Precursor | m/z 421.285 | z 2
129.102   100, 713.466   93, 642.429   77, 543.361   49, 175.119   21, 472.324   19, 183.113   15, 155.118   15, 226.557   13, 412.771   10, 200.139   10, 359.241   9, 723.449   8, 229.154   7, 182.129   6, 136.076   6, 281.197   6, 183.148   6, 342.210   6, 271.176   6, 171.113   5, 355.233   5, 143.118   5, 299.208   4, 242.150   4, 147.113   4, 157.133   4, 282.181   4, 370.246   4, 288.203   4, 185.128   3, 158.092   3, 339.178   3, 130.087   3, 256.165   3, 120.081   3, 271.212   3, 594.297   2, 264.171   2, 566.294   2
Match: KAVAIAIR
Confidence: very high, 99%
Mods: none | Theoretical neutral mass: 840.5545 Da | Cleavages seen: 7 of 7 | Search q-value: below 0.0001 | Observed mass: 840.555 Da | Residues the ladder does not order: none
Interpreted peaks:
175.12	y1
288.20	y2
359.24	y3
472.32	y4
543.36	y5
642.43	y6
713.47	y7
200.14	b2
299.21	b3
370.25	b4
158.09	y1-NH3
271.18	y2-NH3
342.21	y3-NH3
182.13	b2-H2O
183.11	b2-NH3
281.20	b3-H2O
282.18	b3-NH3
271.21	a3
412.77	precursor-NH3^2
143.12	internal-AV-CO
157.13	internal-AI-CO
171.11	internal-AV
185.13	internal-AI
242.15	internal-AVA
256.17	internal-AIA
355.23	internal-AVAI

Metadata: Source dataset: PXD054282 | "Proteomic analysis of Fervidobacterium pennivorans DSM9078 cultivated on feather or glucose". Taxonomy: Fervidobacterium pennivorans DSM 9078. Recorded for this sample: strain: DSM 9078; genome: CP003260. Protease: trypsin. Source instrument: Orbitrap Exploris 480.